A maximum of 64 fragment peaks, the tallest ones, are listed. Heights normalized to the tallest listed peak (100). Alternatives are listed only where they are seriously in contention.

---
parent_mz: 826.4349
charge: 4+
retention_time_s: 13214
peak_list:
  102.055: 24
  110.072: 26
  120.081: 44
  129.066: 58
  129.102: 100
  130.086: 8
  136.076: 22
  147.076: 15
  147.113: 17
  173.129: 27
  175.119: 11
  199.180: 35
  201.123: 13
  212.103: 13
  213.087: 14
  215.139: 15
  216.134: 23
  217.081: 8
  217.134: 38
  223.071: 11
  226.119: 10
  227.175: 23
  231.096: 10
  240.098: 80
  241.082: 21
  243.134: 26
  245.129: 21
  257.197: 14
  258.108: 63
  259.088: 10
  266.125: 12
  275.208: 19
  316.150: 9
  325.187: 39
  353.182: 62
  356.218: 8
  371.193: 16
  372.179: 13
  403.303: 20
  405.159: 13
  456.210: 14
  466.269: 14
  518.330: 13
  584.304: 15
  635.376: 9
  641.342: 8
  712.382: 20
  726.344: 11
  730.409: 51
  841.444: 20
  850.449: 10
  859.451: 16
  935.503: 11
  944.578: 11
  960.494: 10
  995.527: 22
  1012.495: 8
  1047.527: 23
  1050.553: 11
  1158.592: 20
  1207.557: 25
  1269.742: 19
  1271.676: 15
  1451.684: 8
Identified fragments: y1 +K = 147.113, y2 +K = 275.208, y3 +K = 403.303, y4 +D = 518.330, y6 +PD = 730.409, y8 +HQ = 995.527, y9 +Y = 1158.592, y10 +L = 1271.676, y14++ = 850.449, y16++ +GL = 935.503, y18++ +TE = 1050.553, b2 +EQ = 258.108, b3 +I = 371.193, y1-H2O = 129.102, y1-NH3 = 130.086, y2-H2O = 257.197, y7-NH3 = 841.444, b2-H2O = 240.098, b2-NH3 = 241.082, b3-H2O = 353.182, b4-H2O = 466.269, a1 = 102.055, internal VT-CO = 173.129, internal IL-CO = 199.180, internal VT = 201.123, internal PD = 213.087, internal LT = 215.139, internal SK = 216.134, internal TD = 217.081, internal QP = 226.119, internal IL = 227.175, internal TE = 231.096, internal LE = 243.134, internal HQ = 266.125, internal TDV = 316.150, internal ILE = 356.218, internal LEE = 372.179, internal PDDK = 456.210, internal PDDKK = 584.304, H immonium = 110.072, F immonium = 120.081, Y immonium = 136.076
Call: EQILEEFSKVTEGLTDVILYHQPDDKKK
Assignment confidence: probable
Modified residues: none
Neutral mass: 3301.710 Da
Residues the ladder does not order: E1-Q2, L4-V10, T11-E12, G13-L14, T15-I18, H21-Q22, P23-D24

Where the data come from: Derived from Homo sapiens. Sample details: material: peripheral blood mononuclear cells; treatment: untreated control; extract: nuclear proteins; method: Q Exactive LC-MS/MS. The proteins underwent trypsin digestion. Precursors were fragmented using HCD.